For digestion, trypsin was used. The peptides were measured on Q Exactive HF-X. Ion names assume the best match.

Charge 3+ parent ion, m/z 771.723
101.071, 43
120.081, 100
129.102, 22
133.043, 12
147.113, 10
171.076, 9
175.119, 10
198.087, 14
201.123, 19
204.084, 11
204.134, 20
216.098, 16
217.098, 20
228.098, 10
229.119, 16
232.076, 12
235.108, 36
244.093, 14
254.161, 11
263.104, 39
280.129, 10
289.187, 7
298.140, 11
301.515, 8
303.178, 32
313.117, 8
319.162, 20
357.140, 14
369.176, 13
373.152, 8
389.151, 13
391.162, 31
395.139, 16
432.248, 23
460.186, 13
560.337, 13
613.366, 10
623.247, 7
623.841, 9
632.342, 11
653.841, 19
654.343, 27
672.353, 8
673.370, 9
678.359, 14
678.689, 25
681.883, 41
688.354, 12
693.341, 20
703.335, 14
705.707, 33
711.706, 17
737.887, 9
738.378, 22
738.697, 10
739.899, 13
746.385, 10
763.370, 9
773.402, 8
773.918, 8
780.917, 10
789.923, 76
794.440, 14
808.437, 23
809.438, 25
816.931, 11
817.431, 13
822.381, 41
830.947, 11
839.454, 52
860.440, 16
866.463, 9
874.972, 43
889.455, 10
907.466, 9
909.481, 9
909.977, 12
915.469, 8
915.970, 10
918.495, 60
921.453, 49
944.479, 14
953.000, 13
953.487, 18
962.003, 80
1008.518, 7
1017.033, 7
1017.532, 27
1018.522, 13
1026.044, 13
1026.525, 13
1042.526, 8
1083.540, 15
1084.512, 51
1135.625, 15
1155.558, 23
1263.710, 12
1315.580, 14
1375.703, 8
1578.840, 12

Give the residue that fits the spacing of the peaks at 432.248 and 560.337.
Spacing 128.089 -> lysine (K), residue mass 128.095.

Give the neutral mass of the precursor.
2312.147 Da, i.e. (m/z − 1.00728) × 3.

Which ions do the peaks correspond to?
  147.113 y1
  204.134 y2
  319.162 y3
  432.248 y4
  560.337 y5
  794.440 y7
  1135.625 y10
  1263.710 y11
  632.342 y11 2+
  681.883 y12 2+
  1578.840 y14
  789.923 y14 2+
  839.454 y15 2+
  874.972 y16 2+
  918.495 y17 2+
  962.003 y18 2+
  1026.044 y19 2+
  1083.540 y20 2+
  263.104 b2
  391.162 b3
  129.102 y1-H2O
  623.841 y11-NH3 2+
  673.370 y12-NH3 2+
  780.917 y14-H2O 2+
  830.947 y15-NH3 2+
  866.463 y16-NH3 2+
  909.481 y17-H2O 2+
  909.977 y17-NH3 2+
  953.000 y18-H2O 2+
  953.487 y18-NH3 2+
  1017.033 y19-H2O 2+
  1017.532 y19-NH3 2+
  373.152 b3-H2O
  460.186 b4-H2O
  235.108 a2
  198.087 internal-QS-H2O
  201.123 internal-VT
  216.098 internal-QS
  229.119 internal-ID
  244.093 internal-DQ
  254.161 internal-RP
  101.071 imm(Q)
  120.081 imm(F)

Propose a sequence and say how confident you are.
FDQSSAVTDVQANRPHKIDGK, very strong

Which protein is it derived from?
RRM domain-containing protein (DPMN_017848, A0A9D4S7U8, Dreissena polymorpha), residues 120 to 140.

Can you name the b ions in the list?
b2 and b3.